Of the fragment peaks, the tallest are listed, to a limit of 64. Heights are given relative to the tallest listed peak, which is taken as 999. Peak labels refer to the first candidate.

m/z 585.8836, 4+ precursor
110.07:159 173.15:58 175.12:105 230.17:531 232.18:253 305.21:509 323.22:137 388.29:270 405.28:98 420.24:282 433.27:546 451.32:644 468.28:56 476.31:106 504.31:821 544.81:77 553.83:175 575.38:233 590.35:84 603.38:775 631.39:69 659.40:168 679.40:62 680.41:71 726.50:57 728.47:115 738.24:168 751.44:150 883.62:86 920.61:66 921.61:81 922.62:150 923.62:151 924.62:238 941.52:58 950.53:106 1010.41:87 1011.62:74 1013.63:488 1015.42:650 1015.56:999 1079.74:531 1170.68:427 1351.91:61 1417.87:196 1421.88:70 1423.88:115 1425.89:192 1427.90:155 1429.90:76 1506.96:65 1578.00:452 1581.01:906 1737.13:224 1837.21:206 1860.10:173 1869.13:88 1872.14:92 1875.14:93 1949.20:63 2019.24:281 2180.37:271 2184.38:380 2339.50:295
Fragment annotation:
* 305.21 = tag ion
* 405.28 = a1
* 433.27 = b1
* 451.32 = y1
* 476.31 = a2
* 504.31 = b2
* 575.38 = a3
* 603.38 = b3
* 631.39 = b6(2+)
* 659.40 = int PEK[TMTpro]
* 883.62 = y2
* 1079.74 = y4
* 1837.21 = y8
First choice: [TMTpro]-QAVPEK[TMTpro]PVK[TMTpro]K[TMTpro] [99%]
Modifications: a TMTpro tag on the N-terminus, a TMTpro tag on K6, a TMTpro tag on K9 and a TMTpro tag on K10
Chemical formula: C83[13C]28H190N18[15N]8O26
Theoretical neutral mass: 2339.5047 Da
Precursor mass error: +0.3 ppm
Explained intensity: 31%
Backbone bonds with an ion: 6 of 9
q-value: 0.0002
Neutral mass: 2339.505 Da
Stretches of unproven order: P4-K6, P7-V8

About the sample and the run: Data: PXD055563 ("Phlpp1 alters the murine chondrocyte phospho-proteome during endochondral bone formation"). Biological source: Mus musculus. Experimental condition: material: chondrocytes; extract: total protein (unenriched); fraction: 05. Digestion protease: trypsin. MS instrument: Orbitrap Fusion Lumos.